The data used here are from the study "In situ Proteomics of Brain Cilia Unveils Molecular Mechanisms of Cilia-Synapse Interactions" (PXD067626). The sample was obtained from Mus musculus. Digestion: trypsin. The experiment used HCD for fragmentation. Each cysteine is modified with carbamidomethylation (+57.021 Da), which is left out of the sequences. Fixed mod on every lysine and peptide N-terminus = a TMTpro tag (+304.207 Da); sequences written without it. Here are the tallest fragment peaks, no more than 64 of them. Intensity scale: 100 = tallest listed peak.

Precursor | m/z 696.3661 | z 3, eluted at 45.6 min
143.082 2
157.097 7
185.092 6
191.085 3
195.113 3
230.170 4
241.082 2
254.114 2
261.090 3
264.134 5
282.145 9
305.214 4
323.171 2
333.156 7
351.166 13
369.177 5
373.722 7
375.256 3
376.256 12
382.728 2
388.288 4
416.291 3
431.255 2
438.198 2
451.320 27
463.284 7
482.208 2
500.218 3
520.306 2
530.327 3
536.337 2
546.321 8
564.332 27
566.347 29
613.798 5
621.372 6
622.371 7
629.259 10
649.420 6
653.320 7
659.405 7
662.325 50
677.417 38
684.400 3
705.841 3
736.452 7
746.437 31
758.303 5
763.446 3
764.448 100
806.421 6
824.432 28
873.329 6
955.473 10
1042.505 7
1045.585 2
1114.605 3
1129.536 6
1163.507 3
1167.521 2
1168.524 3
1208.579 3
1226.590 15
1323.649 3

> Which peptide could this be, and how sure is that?
ASTISPPSSMEEDK
Estimated probability: 0.99
Not ruled out: none

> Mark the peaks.
- 157.10: internal-SP-CO
- 185.09: internal-SP
- 195.11: internal-PP
- 261.09: internal-ME
- 264.13: internal-SPP-H2O
- 282.15: internal-SPP
- 305.21: tag ion
- 369.18: internal-SPPS
- 376.26: b1
- 451.32: y1
- 463.28: b2
- 500.22: internal-PPSSM
- 536.34: a3
- 546.32: b3-H2O
- 564.33: b3
- 566.35: y2
- 613.80: y8(2+)
- 629.26: internal-PPSSME
- 649.42: a4
- 653.32: y9-H2O(2+)
- 659.41: b4-H2O
- 662.33: y9(2+)
- 677.42: b4
- 705.84: y10(2+)
- 736.45: a5
- 746.44: b5-H2O
- 764.45: b5
- 806.42: y4-H2O
- 824.43: y4
- 955.47: y5
- 1042.51: y6
- 1045.59: b8
- 1114.61: b9-H2O
- 1129.54: y7
- 1208.58: y8-H2O
- 1226.59: y8
- 1323.65: y9